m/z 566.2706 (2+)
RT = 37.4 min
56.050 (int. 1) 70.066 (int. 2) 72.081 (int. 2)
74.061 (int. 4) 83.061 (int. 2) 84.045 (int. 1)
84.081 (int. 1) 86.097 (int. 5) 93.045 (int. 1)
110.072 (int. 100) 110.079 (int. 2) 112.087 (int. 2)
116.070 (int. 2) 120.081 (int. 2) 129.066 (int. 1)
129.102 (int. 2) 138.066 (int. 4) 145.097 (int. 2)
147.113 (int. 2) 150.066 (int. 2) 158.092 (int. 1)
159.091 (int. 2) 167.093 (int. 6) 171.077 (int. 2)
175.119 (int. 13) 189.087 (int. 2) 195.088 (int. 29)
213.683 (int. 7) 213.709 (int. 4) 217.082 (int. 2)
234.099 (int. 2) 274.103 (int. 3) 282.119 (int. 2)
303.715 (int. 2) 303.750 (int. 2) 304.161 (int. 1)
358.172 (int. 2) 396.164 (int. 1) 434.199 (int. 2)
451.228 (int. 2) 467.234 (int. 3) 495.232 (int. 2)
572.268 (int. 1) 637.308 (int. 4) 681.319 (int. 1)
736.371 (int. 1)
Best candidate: HGSNVWFER [0.99]
Elemental formula: C51H70N16O14; Calculated monoisotopic mass: 1130.5257 Da; Bonds covered: 7 of 8; From protein: Isoleucine--tRNA ligase (ileS, A0A3F3H804); Protein positions: 492-500; Taxon: Fructobacillus tropaeoli
Identified fragments: {"72.08": "imm V", "84.05": "imm E-H2O", "110.07": "imm H", "112.09": "imm R-NH3", "120.08": "imm F", "158.09": "y1-NH3", "159.09": "imm W", "167.09": "a2", "175.12": "y1", "195.09": "b2", "282.12": "b3", "304.16": "y2", "358.17": "internal-GSNV", "396.16": "b4", "434.20": "y3-NH3", "451.23": "y3", "467.23": "a5", "495.23": "b5", "637.31": "y4", "681.32": "b6", "736.37": "y5"}

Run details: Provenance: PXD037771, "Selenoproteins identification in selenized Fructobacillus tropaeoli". Sample source (organism): Fructobacillus tropaeoli. Recorded for this sample: strain: CRL 2034; material: cell-free extract; medium: MRSf; time: 24 h growth; extract: size-exclusion chromatography selenium peak fraction, trypsin digest. The peptides result from digestion with trypsin. Fragment spectra were generated by HCD and measured on Q Exactive HF.